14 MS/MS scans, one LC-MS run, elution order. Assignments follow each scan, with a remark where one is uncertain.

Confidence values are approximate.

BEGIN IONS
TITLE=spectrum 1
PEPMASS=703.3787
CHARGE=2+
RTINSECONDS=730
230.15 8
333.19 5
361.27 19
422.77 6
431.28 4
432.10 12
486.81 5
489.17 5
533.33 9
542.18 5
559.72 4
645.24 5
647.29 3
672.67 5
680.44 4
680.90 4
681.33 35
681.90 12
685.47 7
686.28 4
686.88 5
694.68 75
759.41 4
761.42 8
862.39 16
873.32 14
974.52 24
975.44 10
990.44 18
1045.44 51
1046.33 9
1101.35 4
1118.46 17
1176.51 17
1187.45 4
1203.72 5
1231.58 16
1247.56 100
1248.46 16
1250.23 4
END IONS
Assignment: (tmt)-MATNNTQQLR
Certainty: confident, 99%
Modified residues: a TMT 6/10/11-plex tag on the N-terminus; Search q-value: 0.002; Protein's organism: Escherichia coli; Precursor neutral mass: 1404.743 Da
Interpreted peaks:
694.68	precursor-H2O++
1045.44	y9
974.52	y8
361.27	b1
990.44	b7
1118.46	b8
862.39	b6
1231.58	b9
873.32	y7
432.10	b2
975.44	y8 iso1
1046.33	y9 iso1
533.33	b3
761.42	b5
645.24	y5
1203.72	a9
333.19	a1
1101.35	b8-NH3
759.41	y6
647.29	b4

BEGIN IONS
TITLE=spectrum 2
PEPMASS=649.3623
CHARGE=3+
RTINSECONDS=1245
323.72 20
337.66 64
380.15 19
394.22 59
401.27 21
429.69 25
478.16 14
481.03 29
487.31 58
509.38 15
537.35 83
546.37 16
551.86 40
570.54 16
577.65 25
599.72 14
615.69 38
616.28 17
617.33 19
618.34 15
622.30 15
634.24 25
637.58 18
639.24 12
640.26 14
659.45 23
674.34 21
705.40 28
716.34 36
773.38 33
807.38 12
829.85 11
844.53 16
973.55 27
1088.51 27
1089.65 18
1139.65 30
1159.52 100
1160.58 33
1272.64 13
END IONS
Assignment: (tmt)-IGHHIADEQVTDILR
Certainty: confident, 99%
Modified residues: a TMT 6/10/11-plex tag on the N-terminus; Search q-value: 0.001; Protein's organism: Escherichia coli; Precursor neutral mass: 1945.065 Da
Interpreted peaks:
1159.52	y10
537.35	b3
337.66	b4++
394.22	b5++
487.31	y8++ or b7++
551.86	b8++
615.69	b9++
716.34	y6
773.38	b12++
1160.58	y10 iso1
705.40	y12++
973.55	y8 or b7
1088.51	y9
429.69	b6++
674.34	b4
401.27	y3
617.33	y5
1089.65	y9 iso1
844.53	y7
509.38	a3
1272.64	y11
829.85	b13++

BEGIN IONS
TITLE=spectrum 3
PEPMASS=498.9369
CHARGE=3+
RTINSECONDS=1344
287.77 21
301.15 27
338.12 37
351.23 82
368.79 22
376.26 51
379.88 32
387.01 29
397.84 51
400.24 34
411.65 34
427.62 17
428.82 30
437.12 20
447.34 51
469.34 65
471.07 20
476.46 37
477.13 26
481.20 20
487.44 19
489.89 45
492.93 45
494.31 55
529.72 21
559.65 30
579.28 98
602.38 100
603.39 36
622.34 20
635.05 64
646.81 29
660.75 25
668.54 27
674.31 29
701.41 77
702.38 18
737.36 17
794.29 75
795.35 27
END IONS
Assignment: (tmt)-SWVVGDQGVYR
Certainty: confident, 99%
Modified residues: a TMT 6/10/11-plex tag on the N-terminus; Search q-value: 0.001; Protein's organism: Escherichia coli; Precursor neutral mass: 1493.789 Da
Interpreted peaks:
602.38	b3
579.28	b9++
701.41	b4
794.29	y7
494.31	y4
447.34	y8++
397.84	y7++
492.93	precursor-H2O+++
338.12	y2
603.39	b3 iso1
379.88	b5++
795.35	y7 iso1
660.75	b10++
529.72	b8++
437.12	y3 or b6++
622.34	y5
702.38	b4 iso1
737.36	y6

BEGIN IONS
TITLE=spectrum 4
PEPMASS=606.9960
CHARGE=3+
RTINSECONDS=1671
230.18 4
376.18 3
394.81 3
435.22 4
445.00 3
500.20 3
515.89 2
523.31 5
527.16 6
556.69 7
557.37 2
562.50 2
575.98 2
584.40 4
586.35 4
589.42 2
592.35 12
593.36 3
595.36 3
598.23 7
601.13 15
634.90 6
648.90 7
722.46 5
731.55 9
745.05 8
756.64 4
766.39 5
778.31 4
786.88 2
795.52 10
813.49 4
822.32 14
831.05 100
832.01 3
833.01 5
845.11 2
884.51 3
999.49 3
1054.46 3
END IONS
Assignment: (tmt)-TGVSNTLENEFK(tmt), carrying a sodium ion in place of a proton (+21.982 Da) at an undetermined site
Certainty: tentative, 40%
Precursor neutral mass: 1817.966 Da
Interpreted peaks:
601.13	precursor-H2O+++
745.05	y11++
648.90	b10++
722.46	b11++
523.31	y2
766.39	y4
584.40	b9++
376.18	y1
884.51	b7-H2O
515.89	y6++

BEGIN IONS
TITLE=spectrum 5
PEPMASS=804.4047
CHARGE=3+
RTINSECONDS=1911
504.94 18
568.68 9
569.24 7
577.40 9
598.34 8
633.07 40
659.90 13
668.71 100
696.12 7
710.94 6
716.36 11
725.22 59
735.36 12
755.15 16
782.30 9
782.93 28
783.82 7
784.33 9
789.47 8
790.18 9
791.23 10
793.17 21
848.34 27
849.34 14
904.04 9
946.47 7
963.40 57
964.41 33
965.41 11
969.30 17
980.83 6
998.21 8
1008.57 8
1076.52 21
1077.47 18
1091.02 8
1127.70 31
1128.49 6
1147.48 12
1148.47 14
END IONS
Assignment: (tmt)-LAIAHSADQQALN(deam)GGQMGWGR
Certainty: fairly confident, 95%
Modified residues: a TMT 6/10/11-plex tag on the N-terminus and deamidation on N13; Protein's organism: Escherichia coli; Precursor neutral mass: 2410.192 Da
Interpreted peaks:
668.71	b11++
725.22	b12++
963.40	y9
633.07	b10++
964.41	y9 iso1
848.34	y8
1076.52	y10
1077.47	y10 iso1
504.94	b8++
969.30	b17++
849.34	y8 iso1
1147.48	y11
735.36	b5
791.23	y7
568.68	b9++
782.30	b13++
1008.57	b8
598.34	b4
1091.02	b19++
946.47	y9-NH3

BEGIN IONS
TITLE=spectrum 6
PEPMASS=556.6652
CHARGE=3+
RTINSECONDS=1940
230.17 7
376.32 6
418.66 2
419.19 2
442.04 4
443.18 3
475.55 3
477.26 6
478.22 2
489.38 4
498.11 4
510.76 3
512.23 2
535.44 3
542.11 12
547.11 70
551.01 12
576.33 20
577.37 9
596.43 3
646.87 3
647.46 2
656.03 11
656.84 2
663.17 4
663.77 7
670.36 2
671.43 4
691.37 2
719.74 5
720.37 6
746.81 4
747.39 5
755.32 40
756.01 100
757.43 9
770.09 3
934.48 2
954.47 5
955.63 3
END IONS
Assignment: (tmt)-LSNAQVIDVTK(tmt) + a sodium ion in place of a proton (+21.982 Da) (site open)
Certainty: tentative, 40%
Precursor neutral mass: 1666.974 Da
Interpreted peaks:
547.11	b8++
576.33	y3
551.01	precursor-H2O+++
577.37	y3 iso1
376.32	y1
477.26	y2
646.87	b10++
596.43	b9++
478.22	y2 iso1

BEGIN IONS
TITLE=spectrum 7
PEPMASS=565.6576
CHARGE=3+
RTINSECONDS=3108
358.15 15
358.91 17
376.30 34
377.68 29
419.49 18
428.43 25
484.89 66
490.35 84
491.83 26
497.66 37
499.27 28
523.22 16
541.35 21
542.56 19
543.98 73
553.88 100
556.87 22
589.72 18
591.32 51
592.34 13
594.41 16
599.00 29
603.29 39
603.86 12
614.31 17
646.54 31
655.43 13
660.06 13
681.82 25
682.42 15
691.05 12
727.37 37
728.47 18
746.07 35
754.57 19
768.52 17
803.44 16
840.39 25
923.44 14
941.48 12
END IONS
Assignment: VSQALDILTYTNK(tmt)
Certainty: confident, 99%
Modified residues: a TMT 6/10/11-plex tag on K13; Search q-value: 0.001; Protein's organism: Escherichia coli; Precursor neutral mass: 1693.951 Da
Interpreted peaks:
490.35	y2
543.98	b10-H2O++
484.89	y6++
591.32	y3
603.29	b11++
727.37	b7
376.30	y1
377.68	y4++
599.00	y8++
499.27	b5
428.43	y5++
840.39	b8
541.35	y7++
728.47	b7 iso1
614.31	b6
594.41	b11-H2O++
655.43	y9++
592.34	y3 iso1
941.48	b9
691.05	y10++

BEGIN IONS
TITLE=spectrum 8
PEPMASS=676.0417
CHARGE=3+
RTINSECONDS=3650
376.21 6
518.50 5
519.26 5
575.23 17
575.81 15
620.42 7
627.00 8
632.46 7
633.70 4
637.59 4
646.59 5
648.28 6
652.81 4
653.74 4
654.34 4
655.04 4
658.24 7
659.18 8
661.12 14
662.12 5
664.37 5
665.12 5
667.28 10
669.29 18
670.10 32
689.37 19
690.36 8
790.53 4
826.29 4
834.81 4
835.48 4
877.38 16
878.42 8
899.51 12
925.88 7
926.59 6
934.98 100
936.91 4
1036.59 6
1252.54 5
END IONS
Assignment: (tmt)-GVSFQELPIDGNAAK(tmt) with a sodium ion in place of a proton (+21.982 Da) (unlocalised)
Certainty: fairly confident, 90%
Protein's organism: Escherichia coli; Precursor neutral mass: 2025.103 Da
Interpreted peaks:
689.37	y5
669.29	b10++
575.23	y9++
877.38	b6
690.36	y5 iso1
878.42	b6 iso1
632.46	y4
620.42	b4
376.21	y1
1036.59	y8
790.53	b13++

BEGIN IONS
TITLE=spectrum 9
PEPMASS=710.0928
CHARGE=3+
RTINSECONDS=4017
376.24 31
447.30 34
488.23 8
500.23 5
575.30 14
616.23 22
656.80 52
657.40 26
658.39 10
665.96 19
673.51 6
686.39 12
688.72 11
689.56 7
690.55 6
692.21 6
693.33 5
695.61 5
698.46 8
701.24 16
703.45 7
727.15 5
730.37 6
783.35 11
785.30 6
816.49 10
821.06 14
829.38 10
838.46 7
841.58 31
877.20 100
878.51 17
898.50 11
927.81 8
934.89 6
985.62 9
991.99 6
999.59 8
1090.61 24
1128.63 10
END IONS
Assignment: (tmt)-INSLGALTGGQALQQAK(tmt)
Certainty: confident, 99%
Modified residues: a TMT 6/10/11-plex tag on the N-terminus and a TMT 6/10/11-plex tag on K17; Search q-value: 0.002; Protein's organism: Escherichia coli; Precursor neutral mass: 2127.257 Da
Interpreted peaks:
877.20	b16++
656.80	b12++
447.30	y2
376.24	y1
841.58	b15++
657.40	b4
616.23	y10++
575.30	y3
686.39	y4-NH3 or a5
898.50	b7
658.39	b4 iso1
816.49	y5
999.59	b8
703.45	y4
785.30	b6
500.23	b8++

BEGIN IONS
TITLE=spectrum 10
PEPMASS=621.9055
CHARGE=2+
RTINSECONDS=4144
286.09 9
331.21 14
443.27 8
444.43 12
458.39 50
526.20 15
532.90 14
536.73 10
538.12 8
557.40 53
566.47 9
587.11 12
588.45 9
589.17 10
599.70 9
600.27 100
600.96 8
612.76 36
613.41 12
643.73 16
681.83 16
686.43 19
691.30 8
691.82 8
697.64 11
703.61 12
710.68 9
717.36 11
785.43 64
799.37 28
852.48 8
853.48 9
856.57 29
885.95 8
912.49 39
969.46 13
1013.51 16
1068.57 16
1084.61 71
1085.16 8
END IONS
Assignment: (tmt)-TLIVEAIVR
Certainty: confident, 99%
Modified residues: a TMT 6/10/11-plex tag on the N-terminus; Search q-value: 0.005; Protein's organism: Escherichia coli; Precursor neutral mass: 1241.796 Da
Interpreted peaks:
785.43	b5
557.40	b3
458.39	y4
912.49	y8
612.76	precursor-H2O++
856.57	b6
799.37	y7
686.43	y6
1068.57	b8
331.21	b1
969.46	b7
444.43	b2
587.11	y5

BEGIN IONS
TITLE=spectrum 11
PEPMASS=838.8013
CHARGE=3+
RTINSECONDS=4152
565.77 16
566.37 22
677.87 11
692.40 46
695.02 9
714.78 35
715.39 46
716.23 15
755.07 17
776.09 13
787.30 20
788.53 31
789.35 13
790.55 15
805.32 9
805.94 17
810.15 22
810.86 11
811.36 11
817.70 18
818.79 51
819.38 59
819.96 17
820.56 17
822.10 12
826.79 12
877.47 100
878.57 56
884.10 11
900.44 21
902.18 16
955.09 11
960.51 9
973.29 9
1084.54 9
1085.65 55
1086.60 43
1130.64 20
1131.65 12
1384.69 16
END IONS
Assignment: (tmt)-AGSGALTLGQPNSPGVPADFAK(tmt) via the M+1 peak
Certainty: tentative, 55%
Precursor neutral mass: 2513.382 Da (M+1 peak)
Interpreted peaks:
877.47	y6
819.38	b16++
878.57	y6 iso1
1085.65	b10
692.40	b13++
1086.60	b10 iso1
714.78	y12++
810.15	b16-H2O++
900.44	b8
1130.64	y9
787.30	b7
565.77	y9++
1131.65	y9 iso1
960.51	b19++

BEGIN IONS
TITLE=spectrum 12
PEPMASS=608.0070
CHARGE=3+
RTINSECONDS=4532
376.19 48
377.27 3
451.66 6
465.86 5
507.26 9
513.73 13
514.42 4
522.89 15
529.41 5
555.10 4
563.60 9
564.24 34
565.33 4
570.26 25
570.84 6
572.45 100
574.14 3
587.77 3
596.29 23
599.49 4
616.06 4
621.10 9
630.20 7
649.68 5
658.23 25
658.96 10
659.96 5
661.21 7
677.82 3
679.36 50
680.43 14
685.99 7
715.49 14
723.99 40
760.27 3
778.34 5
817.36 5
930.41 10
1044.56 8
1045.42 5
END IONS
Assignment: (tmt)-LWSSNLNVDGMK(tmt)
Certainty: confident, 99%
Modified residues: a TMT 6/10/11-plex tag on the N-terminus and a TMT 6/10/11-plex tag on K12; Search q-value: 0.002; Protein's organism: Escherichia coli; Precursor neutral mass: 1820.999 Da
Interpreted peaks:
572.45	b8++
679.36	y4
376.19	y1
723.99	b11++
564.24	y3
658.23	b10++
522.89	b7++
680.43	y4 iso1
513.73	b7-H2O++
930.41	b6
507.26	y2
1044.56	b7
661.21	y4-H2O
1045.42	b7 iso1
817.36	b5
465.86	b6++
778.34	y5
565.33	y3 iso1
377.27	y1 iso1
760.27	y5-H2O

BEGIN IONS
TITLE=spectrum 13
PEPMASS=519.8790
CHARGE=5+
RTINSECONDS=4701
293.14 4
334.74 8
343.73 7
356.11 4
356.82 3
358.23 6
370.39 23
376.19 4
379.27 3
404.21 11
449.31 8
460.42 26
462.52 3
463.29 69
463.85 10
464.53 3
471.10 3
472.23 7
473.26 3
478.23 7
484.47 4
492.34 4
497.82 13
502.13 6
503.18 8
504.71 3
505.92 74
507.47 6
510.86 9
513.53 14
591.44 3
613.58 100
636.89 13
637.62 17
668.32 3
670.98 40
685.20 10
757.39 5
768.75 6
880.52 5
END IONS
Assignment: (tmt)-QNLTAPATMIDWRPVVHEMR via the M+1 peak
Certainty: leaning, 70%
Precursor neutral mass: 2594.359 Da (M+1 peak)
Interpreted peaks:
613.58	y15+++
463.29	b7++
670.98	y17+++ or y5
472.23	b2
358.23	b1
757.39	b5
668.32	b4-H2O

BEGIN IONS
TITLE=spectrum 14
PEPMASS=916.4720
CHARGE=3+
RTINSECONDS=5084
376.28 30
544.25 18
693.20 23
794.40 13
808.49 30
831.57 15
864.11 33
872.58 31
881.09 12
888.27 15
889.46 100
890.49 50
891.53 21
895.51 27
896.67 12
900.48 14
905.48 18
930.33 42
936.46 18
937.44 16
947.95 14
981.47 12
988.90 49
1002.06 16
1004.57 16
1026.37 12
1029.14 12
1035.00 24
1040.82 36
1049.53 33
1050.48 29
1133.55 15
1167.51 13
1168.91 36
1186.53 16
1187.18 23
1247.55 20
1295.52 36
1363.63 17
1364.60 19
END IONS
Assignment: (tmt)-ITESEFLWQHN(deam)QDPMAVDK(tmt)
Certainty: tentative, 50%
Competing matches: (tmt)-ITESEFLWQHNQ(deam)DPMAVDK(tmt) (doubtful, 35%)
Protein's organism: Escherichia coli; Precursor neutral mass: 2746.394 Da
Interpreted peaks (first sequence):
889.46	y6
890.49	y6 iso1
930.33	b13++
1049.53	b7
872.58	b12++
376.28	y1
808.49	b11++
1035.00	b15-H2O++
693.20	y10++
1247.55	y9
936.46	b6
1363.63	b9
1004.57	y7
1186.53	b18++

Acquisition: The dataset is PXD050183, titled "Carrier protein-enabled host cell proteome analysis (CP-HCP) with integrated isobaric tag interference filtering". organism=Escherichia coli. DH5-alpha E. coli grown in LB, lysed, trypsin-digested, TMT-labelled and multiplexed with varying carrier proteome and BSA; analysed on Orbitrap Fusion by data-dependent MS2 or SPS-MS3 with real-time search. Recorded for this sample: strain: DH5-alpha; material: cell lysate digest; medium: LB broth. Digestion: trypsin. Instrument: Orbitrap Fusion; fragmentation: CID. Fragment masses are of low resolution, good to about 0.5 m/z.